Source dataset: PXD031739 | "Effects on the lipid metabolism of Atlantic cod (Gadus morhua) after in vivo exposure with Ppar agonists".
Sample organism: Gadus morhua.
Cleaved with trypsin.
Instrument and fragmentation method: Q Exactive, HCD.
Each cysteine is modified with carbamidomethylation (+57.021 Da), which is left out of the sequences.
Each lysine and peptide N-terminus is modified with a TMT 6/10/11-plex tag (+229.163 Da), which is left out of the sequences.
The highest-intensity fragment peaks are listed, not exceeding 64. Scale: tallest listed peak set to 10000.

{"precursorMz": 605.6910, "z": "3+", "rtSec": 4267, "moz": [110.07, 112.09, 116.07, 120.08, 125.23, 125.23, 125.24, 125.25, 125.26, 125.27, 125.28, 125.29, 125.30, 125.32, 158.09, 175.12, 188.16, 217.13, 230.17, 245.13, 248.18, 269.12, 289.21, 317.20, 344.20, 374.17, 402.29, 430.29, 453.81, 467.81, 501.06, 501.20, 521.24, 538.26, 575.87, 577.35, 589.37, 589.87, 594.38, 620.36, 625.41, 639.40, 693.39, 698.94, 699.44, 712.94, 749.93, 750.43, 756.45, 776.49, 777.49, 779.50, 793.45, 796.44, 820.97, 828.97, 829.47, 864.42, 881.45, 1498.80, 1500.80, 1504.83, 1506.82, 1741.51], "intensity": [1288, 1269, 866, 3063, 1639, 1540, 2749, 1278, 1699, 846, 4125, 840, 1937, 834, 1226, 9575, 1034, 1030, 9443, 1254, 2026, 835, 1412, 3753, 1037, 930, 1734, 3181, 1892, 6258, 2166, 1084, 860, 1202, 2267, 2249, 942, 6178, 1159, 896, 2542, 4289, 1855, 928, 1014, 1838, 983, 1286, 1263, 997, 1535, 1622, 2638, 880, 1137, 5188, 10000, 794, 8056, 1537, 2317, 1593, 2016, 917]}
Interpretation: SIFKPFVFSER
Posterior probability: 99%
Theoretical neutral mass: 1814.0496 Da
Precursor error: +0.8 ppm
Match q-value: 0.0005
Annotated peaks:
* 112.09 = imm. R-17
* 120.08 = imm. F
* 158.09 = y1-17
* 175.12 = y1
* 217.13 = int PF-28
* 230.17 = intact tag
* 245.13 = int PF
* 289.21 = a1
* 317.20 = b1
* 344.20 = int PFV
* 374.17 = y3-17
* 402.29 = a2
* 430.29 = b2
* 467.81 = b4^2
* 521.24 = y4-17
* 538.26 = y4
* 577.35 = b3
* 589.87 = b6^2
* 639.40 = b7^2
* 693.39 = y9^2
* 712.94 = b8^2
* 749.93 = y10^2
* 750.43 = y10^2 M+1
* 756.45 = b9^2
* 820.97 = b10^2
* 864.42 = y7-17
* 881.45 = y7